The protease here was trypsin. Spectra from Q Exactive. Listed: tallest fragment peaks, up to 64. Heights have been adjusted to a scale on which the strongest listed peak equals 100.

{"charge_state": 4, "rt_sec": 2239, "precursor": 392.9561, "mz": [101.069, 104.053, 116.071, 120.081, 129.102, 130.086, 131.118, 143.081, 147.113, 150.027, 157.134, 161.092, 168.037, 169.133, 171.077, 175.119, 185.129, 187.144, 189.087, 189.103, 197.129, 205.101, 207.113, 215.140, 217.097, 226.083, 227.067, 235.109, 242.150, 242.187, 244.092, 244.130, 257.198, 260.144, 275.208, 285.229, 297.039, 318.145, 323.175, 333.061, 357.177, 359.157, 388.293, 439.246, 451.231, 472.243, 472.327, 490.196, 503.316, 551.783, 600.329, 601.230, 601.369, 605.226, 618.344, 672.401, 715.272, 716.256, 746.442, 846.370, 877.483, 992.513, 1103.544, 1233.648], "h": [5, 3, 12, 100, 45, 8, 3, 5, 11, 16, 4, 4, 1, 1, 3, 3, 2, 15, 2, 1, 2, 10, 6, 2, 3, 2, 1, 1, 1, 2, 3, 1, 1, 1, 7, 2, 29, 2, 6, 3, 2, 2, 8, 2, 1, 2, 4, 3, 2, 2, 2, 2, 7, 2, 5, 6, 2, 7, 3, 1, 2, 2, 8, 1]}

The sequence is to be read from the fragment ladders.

Since the precursor at m/z 392.9561 has charge 4+, its neutral mass is 1567.795 Da.

Take water plus a proton (19.018) as the start and read the y series from the C-terminus:
y1 147.113: +128.095 = K
y2 275.208: +128.095 = K
y3 388.293: +113.085 = L/I
y4 503.316: +115.023 = D
y5 618.344: +115.028 = D
y6 746.442: +128.098 = K
y7 877.483: +131.041 = M
y8 992.513: +115.030 = D
y10 1233.648: +241.135 = a gap consistent with L/I + Q
Spacing between the final y ion and MH+: 335.15 = unidentified residues

Sequence with mass gaps: <gap 335.15><gap 241.135>DMKDDLKK. L is written for L/I.

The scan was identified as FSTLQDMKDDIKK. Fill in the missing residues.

335.15: FST, 335.148 by calculation
241.135: LQ, 241.143 by calculation
The whole peptide comes to 1567.792 Da, against 1567.795 measured.

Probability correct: 0.99
Fragment ions: immonium M at 104.053; immonium F at 120.081; y1-H2O at 129.102; y1-NH3 at 130.086; y1 at 147.113; int ST-CO at 161.092; int ST-H2O at 171.077; int TL-CO at 187.144; int ST at 189.087; int TL-H2O at 197.129; a2 at 207.113; int TL at 215.140; b2-H2O at 217.097; b2 at 235.109; int LQ at 242.150; int IK at 242.187; int QD at 244.092; int KD at 244.130; y2-H2O at 257.198; int MK at 260.144; y2 at 275.208; b3-H2O at 318.145; int LQD at 357.177; int KDD at 359.157; y3 at 388.293; y7++ at 439.246; int KDDI at 472.243; int DMKD at 490.196; y4 at 503.316; y9-H2O++ at 551.783; y5-H2O at 600.329; y5 at 618.344; y6 at 746.442; y7 at 877.483; y8 at 992.513; y9-NH3 at 1103.544; y10 at 1233.648